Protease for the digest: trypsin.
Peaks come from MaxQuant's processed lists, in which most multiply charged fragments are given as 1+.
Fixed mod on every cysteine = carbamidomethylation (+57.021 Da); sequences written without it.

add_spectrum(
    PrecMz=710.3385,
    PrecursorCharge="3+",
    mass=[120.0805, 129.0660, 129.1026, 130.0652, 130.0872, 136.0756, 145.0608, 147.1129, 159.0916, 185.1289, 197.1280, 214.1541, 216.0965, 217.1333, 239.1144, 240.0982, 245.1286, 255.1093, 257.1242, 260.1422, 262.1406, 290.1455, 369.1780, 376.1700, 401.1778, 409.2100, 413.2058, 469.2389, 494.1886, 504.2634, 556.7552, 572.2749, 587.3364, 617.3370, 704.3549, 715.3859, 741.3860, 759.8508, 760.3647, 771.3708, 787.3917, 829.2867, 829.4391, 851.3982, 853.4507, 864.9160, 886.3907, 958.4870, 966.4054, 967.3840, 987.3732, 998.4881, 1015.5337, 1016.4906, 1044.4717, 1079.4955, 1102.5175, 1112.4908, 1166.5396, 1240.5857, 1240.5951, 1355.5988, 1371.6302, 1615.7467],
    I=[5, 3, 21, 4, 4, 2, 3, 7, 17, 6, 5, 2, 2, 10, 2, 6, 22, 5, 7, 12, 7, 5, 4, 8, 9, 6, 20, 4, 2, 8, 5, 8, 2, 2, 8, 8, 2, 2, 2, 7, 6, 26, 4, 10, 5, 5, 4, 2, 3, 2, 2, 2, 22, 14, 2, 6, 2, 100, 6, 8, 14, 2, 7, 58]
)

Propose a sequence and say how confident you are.
GSQQLPFMKPEDAQYFDK
Assignment confidence: confident, 99%
Could also be: none in contention

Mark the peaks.
m/z 120.0805: F immonium
m/z 129.1026: y1-H2O
m/z 130.0872: y1-NH3
m/z 136.0756: Y immonium
m/z 145.0608: b2
m/z 147.1129: y1
m/z 216.0965: int(SQ)
m/z 245.1286: a3
m/z 255.1093: b3-H2O
m/z 257.1242: int(QQ)
m/z 260.1422: int(MK)
m/z 262.1406: y2
m/z 376.1700: int(PFM)
m/z 401.1778: b4
m/z 409.2100: y3
m/z 504.2634: int(PFMK)
m/z 556.7552: y9++
m/z 572.2749: y4
m/z 759.8508: y12++
m/z 771.3708: y6
m/z 864.9160: y14++
m/z 886.3907: y7
m/z 1112.4908: y9
m/z 1240.5857: y10
m/z 1371.6302: y11
m/z 1615.7467: y13

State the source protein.
Splicing factor 3B subunit 1 (LOC118267312, A0A9R0E5H7, Spodoptera frugiperda), residues 494 to 511 (shared; other genes: 3).

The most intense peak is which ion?
The identity of the m/z 1112.4908 peak is y9: the last 9 residues (PEDAQYFDK), charge 1+.

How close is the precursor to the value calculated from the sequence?
The mass error is +0.1 ppm, as the calculated m/z is 710.3385.